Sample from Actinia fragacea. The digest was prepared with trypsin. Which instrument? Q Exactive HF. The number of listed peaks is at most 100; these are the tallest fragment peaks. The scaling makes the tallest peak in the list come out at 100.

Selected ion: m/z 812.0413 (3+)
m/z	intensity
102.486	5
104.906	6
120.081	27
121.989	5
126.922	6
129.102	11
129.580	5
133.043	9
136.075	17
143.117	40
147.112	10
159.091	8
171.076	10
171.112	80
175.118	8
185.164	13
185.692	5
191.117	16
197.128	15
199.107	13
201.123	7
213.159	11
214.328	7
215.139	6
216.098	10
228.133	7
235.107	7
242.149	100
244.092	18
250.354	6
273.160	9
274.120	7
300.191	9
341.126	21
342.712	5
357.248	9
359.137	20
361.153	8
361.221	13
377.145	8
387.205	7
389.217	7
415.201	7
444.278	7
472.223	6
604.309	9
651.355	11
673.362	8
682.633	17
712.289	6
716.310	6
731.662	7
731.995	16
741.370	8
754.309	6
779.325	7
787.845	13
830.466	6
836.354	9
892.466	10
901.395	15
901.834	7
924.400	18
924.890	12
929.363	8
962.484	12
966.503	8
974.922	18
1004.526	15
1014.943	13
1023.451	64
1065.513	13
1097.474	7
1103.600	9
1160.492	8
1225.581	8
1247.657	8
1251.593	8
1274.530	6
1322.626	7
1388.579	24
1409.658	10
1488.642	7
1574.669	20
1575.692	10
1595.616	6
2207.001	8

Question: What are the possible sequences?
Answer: GIAFPTC[Carbamidomethyl]ISVNNC[Carbamidomethyl]VC[Carbamidomethyl]HC[Carbamidomethyl]SPLK - 99%

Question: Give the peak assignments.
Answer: [(120.081, "imm. F"), (129.102, "y1-H2O"), (133.043, "imm. C(cam)"), (143.117, "a2"), (147.112, "y1"), (171.112, "b2"), (199.107, "internal PT"), (201.123, "internal IS"), (242.149, "b3"), (274.120, "internal C[Carbamidomethyl]I"), (300.191, "internal ISV"), (341.126, "internal PTC[Carbamidomethyl]-H2O"), (357.248, "y3"), (359.137, "internal PTC[Carbamidomethyl]"), (361.153, "internal C[Carbamidomethyl]IS"), (361.221, "a4"), (389.217, "b4"), (444.278, "y4"), (472.223, "internal PTC[Carbamidomethyl]I"), (604.309, "y5"), (731.662, "y18(3+)"), (731.995, "y18(3+) isotope"), (741.370, "y6"), (779.325, "y13-NH3(2+)"), (787.845, "y13(2+)"), (901.395, "y7"), (924.400, "y15(2+)"), (974.922, "y16(2+)"), (1014.943, "y17-NH3(2+)"), (1023.451, "y17(2+)"), (1160.492, "y9"), (1274.530, "y10"), (1388.579, "y11"), (1574.669, "y13")]